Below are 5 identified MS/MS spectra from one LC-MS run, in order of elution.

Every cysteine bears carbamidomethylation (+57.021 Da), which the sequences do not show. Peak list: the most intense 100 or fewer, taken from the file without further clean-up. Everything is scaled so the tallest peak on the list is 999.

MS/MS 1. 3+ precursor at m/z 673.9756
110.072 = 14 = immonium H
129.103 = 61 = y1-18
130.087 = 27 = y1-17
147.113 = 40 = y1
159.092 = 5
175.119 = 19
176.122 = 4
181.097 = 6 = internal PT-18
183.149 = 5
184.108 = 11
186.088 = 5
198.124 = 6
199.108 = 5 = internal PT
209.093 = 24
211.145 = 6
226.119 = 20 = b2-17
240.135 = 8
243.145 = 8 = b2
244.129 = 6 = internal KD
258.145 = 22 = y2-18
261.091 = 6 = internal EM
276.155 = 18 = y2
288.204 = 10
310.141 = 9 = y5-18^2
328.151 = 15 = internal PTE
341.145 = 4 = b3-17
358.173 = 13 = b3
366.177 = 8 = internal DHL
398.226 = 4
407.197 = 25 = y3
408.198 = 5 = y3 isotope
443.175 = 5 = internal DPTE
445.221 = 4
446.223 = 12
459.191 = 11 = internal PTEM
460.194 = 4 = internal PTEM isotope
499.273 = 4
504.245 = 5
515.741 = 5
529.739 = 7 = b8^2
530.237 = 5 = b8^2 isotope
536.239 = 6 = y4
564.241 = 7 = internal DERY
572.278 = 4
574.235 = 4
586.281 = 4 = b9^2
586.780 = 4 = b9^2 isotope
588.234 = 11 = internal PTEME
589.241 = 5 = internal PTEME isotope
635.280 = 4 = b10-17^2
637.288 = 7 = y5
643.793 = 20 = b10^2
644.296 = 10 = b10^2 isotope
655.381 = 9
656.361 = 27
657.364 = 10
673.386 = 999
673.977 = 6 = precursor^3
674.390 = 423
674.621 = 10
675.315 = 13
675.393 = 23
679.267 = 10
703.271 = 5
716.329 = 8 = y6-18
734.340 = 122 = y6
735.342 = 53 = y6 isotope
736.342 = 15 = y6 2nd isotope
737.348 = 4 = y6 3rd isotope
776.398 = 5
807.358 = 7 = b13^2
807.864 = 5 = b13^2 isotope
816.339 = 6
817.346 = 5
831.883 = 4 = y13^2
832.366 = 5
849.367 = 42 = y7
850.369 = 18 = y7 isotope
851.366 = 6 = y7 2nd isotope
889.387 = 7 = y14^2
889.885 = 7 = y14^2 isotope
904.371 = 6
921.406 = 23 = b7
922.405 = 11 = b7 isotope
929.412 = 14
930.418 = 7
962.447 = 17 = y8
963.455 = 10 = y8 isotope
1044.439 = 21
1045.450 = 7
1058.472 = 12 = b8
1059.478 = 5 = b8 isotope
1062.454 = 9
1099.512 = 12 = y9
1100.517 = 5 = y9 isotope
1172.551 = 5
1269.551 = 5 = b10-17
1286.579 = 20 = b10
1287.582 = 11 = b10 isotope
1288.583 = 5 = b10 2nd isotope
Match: NKDERYDHLDPTEMEK (secure)
Modifications: none | Molecular formula: C84H130N24O32S

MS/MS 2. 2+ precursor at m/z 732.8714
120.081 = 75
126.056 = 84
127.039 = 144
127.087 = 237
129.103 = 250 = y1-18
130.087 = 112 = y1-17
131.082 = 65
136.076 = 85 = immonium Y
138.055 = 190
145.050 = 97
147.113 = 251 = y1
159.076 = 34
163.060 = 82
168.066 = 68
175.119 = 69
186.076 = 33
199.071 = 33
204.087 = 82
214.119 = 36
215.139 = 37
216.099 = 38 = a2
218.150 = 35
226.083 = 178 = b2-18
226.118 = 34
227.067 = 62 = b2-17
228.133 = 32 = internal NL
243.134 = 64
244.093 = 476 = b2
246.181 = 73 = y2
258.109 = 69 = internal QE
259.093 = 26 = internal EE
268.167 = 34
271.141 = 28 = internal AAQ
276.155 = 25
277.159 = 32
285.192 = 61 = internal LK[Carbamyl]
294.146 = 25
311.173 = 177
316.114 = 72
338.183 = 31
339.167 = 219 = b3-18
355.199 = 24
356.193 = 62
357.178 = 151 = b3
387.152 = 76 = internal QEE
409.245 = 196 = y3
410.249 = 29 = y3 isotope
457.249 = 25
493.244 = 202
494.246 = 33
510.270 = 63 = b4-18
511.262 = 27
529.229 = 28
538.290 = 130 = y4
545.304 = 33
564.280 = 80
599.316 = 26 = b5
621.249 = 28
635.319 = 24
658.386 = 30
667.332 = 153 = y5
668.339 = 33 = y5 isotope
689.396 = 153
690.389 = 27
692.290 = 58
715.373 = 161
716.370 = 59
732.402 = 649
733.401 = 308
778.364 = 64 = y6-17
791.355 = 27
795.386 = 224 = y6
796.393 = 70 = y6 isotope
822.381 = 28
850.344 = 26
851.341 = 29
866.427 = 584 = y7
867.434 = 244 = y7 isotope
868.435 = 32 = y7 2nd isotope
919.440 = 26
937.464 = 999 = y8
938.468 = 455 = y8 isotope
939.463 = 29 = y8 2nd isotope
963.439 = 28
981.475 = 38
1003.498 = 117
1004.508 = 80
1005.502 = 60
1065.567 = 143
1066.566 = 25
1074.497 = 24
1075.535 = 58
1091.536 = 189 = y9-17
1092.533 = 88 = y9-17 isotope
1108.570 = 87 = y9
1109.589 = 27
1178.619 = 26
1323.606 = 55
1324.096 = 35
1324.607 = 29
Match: ENLK[Carbamyl]AAQEEYVK (secure)
Modifications: carbamylation on K4 | Molecular formula: C63H101N17O23

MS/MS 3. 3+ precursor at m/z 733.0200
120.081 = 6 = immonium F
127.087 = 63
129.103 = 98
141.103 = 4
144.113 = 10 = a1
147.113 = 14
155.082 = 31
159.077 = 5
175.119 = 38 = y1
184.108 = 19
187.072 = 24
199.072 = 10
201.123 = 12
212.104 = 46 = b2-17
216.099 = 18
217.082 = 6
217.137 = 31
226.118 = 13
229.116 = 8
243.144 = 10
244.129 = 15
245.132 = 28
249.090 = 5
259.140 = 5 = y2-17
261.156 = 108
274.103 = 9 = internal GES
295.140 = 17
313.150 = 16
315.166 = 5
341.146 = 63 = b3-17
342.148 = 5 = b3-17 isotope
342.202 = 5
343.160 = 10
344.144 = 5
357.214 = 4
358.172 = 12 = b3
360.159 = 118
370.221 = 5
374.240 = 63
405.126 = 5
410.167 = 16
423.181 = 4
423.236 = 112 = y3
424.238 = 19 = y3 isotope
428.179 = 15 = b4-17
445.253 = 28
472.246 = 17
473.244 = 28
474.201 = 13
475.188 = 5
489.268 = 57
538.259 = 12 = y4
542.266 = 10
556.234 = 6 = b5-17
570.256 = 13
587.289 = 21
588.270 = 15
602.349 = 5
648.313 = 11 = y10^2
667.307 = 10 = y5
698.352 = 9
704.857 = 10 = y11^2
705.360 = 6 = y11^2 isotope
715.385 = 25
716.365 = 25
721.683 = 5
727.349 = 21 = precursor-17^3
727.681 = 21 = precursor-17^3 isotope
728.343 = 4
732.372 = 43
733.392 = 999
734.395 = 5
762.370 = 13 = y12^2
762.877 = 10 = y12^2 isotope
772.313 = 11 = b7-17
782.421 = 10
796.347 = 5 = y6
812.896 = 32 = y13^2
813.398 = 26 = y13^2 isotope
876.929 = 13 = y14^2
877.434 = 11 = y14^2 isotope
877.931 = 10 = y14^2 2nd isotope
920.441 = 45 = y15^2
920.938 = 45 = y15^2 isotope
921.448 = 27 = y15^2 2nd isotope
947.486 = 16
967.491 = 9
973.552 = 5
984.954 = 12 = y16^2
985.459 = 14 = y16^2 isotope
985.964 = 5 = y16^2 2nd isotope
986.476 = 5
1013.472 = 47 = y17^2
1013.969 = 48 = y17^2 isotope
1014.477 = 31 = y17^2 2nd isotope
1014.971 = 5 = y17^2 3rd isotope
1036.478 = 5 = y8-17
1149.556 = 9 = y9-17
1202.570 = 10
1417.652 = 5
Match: [Carbamyl]-KGESQTDIEITREEDFTR (secure)
Modifications: carbamylation on the N-terminus | Molecular formula: C90H145N27O37

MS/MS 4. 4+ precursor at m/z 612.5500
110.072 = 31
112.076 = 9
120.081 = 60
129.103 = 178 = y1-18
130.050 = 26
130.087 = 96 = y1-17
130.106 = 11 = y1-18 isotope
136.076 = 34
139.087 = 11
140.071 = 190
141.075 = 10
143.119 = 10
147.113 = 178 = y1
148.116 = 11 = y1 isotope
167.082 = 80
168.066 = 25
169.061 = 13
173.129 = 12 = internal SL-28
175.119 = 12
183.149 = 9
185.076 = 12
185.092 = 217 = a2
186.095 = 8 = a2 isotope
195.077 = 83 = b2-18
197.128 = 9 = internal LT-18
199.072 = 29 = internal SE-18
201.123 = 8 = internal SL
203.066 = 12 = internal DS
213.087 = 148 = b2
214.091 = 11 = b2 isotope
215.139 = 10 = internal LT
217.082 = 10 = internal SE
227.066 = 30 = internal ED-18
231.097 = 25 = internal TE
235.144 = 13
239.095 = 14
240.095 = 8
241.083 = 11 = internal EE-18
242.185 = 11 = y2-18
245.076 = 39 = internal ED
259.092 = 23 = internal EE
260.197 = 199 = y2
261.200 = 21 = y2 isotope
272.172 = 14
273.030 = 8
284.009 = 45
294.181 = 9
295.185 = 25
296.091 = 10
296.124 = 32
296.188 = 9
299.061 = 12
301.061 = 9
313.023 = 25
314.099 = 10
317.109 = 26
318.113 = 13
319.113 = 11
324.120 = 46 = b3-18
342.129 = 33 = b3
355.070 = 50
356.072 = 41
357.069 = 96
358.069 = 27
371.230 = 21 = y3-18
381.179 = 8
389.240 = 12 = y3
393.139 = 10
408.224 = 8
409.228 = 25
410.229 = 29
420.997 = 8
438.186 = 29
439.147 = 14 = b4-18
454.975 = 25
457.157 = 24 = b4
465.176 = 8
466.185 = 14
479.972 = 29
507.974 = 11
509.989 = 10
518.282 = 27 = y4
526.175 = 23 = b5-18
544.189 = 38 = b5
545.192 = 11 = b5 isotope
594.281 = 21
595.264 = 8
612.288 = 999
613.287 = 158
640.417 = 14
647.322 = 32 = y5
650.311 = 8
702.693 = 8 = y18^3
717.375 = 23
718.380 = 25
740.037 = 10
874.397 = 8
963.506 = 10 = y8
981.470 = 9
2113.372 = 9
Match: [Gln->pyro-Glu]-QTEDSLASERDRLTSKEEELK (probable)
Modifications: cyclisation to pyroglutamate on the N-terminus | Molecular formula: C100H167N29O42

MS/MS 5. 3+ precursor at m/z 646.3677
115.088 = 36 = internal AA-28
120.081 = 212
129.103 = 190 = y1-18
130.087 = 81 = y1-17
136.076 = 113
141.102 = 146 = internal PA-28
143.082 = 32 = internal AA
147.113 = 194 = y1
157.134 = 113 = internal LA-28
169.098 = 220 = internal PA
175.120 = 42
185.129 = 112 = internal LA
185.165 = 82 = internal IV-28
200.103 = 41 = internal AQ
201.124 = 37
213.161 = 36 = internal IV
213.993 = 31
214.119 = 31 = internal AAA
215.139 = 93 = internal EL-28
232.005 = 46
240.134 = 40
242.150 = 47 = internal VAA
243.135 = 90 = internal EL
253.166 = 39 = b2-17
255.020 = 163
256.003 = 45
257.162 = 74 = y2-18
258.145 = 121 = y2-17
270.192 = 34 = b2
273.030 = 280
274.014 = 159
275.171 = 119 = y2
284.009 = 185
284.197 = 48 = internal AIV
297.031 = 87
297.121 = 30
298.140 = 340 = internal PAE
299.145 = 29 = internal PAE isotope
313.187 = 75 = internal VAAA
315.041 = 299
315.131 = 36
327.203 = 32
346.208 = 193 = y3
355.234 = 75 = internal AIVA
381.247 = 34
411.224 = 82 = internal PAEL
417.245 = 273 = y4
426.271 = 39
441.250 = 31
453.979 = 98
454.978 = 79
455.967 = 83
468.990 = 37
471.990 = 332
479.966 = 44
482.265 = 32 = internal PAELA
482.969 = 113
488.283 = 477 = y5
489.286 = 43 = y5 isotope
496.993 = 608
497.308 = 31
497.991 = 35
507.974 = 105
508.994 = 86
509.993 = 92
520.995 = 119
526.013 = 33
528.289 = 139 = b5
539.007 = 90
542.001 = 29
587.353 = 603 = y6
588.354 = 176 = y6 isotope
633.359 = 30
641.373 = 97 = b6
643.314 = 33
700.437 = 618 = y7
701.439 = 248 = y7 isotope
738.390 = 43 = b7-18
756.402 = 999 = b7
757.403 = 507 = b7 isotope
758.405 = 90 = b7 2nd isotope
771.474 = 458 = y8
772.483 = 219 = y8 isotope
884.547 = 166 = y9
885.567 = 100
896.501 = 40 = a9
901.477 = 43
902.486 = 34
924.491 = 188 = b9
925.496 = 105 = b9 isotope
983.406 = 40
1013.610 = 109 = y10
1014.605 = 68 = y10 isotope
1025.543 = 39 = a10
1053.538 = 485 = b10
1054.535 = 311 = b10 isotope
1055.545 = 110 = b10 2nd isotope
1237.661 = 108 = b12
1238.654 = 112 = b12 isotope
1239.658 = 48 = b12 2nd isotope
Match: LRSGNLDPAELAIVAAAQK (secure)
Modifications: none | Molecular formula: C84H145N25O27

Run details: The sample was sourced from Homo sapiens. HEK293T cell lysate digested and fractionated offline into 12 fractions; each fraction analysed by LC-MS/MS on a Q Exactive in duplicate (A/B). Conditions of this sample: strain: HEK293T; material: cells; method: Q Exactive, data-dependent MS/MS. The peptides result from digestion with trypsin. Fragmentation was carried out by HCD.